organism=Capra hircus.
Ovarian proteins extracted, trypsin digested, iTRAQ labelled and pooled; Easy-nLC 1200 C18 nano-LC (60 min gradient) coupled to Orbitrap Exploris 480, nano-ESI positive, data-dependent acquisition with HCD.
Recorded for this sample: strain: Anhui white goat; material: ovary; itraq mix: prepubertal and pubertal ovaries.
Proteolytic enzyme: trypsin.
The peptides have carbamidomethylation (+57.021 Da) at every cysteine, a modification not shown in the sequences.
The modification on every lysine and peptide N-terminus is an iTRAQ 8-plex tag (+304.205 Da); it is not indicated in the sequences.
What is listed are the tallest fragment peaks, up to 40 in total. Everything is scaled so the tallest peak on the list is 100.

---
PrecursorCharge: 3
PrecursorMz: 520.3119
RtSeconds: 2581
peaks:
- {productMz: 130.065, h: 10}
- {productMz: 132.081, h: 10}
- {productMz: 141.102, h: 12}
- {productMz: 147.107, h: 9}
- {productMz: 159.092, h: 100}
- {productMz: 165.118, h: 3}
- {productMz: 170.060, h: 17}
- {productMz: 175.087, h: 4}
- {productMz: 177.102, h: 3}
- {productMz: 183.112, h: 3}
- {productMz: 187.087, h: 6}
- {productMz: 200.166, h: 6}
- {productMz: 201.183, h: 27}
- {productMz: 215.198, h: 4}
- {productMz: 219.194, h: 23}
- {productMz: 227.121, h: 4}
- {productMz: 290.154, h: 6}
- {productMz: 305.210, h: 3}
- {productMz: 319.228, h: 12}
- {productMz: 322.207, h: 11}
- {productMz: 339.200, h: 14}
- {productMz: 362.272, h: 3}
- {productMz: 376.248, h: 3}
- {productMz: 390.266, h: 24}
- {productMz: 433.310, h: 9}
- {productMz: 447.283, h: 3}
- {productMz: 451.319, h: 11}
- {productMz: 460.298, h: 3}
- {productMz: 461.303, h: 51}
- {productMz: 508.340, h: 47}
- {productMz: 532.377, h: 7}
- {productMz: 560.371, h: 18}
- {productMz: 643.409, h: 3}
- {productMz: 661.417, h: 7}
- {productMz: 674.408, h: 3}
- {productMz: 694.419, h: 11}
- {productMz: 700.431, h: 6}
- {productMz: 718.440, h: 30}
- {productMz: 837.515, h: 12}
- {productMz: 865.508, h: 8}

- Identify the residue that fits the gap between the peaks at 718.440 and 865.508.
  The difference is 147.068, which corresponds to phenylalanine (F), residue mass 147.068.

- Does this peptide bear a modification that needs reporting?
  Negative.

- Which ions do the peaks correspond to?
  451.319 (y1 +K); 508.340 (y2 +G); 694.419 (y3 +W); 376.248 (b1 +A); 447.283 (b2 +A); 718.440 (b5 +VTA); 865.508 (b6 +F); 433.310 (y1-H2O); 339.200 (y3-NH3++); 700.431 (b5-H2O); 837.515 (a6); 159.092 (immonium W); 305.210 (tag ion)

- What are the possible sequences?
  AAVTAFWGK [98%]

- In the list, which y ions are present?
  y1, y2 and y3.

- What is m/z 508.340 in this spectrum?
  Peak m/z 508.340 -> y2: the last 2 residues (GK), charge 1+.

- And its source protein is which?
  Hemoglobin subunit beta (HBB, P02070, Bos taurus), residues 8 to 16.